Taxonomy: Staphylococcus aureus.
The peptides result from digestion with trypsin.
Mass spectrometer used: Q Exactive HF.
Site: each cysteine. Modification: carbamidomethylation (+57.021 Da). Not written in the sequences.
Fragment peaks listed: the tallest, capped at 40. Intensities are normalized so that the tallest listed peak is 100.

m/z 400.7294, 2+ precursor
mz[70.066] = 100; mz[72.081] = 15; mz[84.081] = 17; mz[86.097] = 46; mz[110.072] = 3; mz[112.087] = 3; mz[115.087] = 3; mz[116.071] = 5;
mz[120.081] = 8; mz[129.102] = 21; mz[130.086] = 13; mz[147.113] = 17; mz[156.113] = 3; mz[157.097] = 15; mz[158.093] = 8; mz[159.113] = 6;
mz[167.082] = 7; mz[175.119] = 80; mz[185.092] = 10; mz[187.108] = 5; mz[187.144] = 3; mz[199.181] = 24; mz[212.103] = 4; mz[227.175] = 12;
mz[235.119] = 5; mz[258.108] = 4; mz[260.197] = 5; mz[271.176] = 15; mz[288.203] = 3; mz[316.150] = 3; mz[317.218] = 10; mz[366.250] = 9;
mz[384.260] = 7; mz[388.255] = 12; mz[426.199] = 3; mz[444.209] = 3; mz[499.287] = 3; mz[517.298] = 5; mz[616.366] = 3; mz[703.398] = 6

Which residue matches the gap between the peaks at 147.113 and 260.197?
The gap comes to 113.084. The residue that fits is leucine or isoleucine (L/I), residue mass 113.084.

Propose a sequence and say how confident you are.
PSVEAGLK
Probability: 0.99

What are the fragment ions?
ion	m/z
y1	147.113
y2	260.197
y3	317.218
y4	388.255
y5	517.298
y6	616.366
y7	703.398
b2	185.092
y1-H2O	129.102
y1-NH3	130.086
y5-H2O	499.287
b2-H2O	167.082
a2	157.097
internal SV-CO	159.113
internal SV	187.108
internal EAG	258.108
internal SVE	316.150
Imm-P	70.066
Imm-V	72.081
Imm-K-NH3	84.081
Imm-L/I	86.097

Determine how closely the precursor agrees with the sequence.
The calculated m/z equals 400.7293; accordingly, the error equals +0.3 ppm.

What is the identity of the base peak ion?
m/z 70.066: Imm-P, the immonium ion of proline.